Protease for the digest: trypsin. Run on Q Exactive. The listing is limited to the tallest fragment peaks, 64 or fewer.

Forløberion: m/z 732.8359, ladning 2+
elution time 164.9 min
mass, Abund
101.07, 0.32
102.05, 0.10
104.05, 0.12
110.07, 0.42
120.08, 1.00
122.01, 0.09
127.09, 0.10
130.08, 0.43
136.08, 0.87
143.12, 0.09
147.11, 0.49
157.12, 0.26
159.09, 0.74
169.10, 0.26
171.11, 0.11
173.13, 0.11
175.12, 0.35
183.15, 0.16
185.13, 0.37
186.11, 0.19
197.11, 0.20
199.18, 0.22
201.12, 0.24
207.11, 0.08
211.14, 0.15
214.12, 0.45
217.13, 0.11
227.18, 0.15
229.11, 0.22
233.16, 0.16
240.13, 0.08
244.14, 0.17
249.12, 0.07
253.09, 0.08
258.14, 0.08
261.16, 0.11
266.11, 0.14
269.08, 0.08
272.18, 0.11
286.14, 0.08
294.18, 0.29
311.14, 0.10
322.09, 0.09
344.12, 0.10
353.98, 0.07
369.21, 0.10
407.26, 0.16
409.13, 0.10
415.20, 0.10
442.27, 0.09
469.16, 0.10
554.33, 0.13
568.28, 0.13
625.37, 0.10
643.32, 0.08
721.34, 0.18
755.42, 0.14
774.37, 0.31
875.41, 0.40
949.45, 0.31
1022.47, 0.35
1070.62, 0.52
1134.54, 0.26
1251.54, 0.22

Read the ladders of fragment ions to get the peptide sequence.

The neutral mass of the precursor (m/z 732.8359, 2+) is 1463.657 Da.

y ladder, starting at 19.018 for water plus a proton, read from the C-terminus:
y1 147.11: +128.09 = K
y2 294.18: +147.07 = F
y3 407.26: +113.08 = L/I
y4 554.33: +147.07 = F
y5 625.37: +71.04 = A
y6 774.37: +149.00 = C(+45.99)
y7 875.41: +101.04 = T
y8 1022.47: +147.06 = F
y10 1251.54: +229.07 = tentatively D + N, order unknown
Difference between MH+ and the last y ion: 213.12 = tentatively G + R, or N + V, order unknown

Putting the steps together: <gap 213.12><gap 229.07>FTC[+45.9877]AFLFK. This is not a full sequence. I and L are not distinguished.

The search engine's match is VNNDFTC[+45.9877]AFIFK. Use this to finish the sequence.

213.12 Da is VN, whose residues add up to 213.111.
229.07 Da is ND, whose residues add up to 229.070.
Total: 1463.658 Da calculated, 1463.657 Da from the precursor.

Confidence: firm
Interpreted peaks: y1 at 147.11, y2 at 294.18, y3 at 407.26, y4 at 554.33, y5 at 625.37, y6 at 774.37, y7 at 875.41, y8 at 1022.47, y10 at 1251.54, b2 at 214.12, b3-NH3 at 311.14, internal TC[+45.9877]A at 322.09, internal NND at 344.12, internal FTC[+45.9877]A at 469.16, imm(F) at 120.08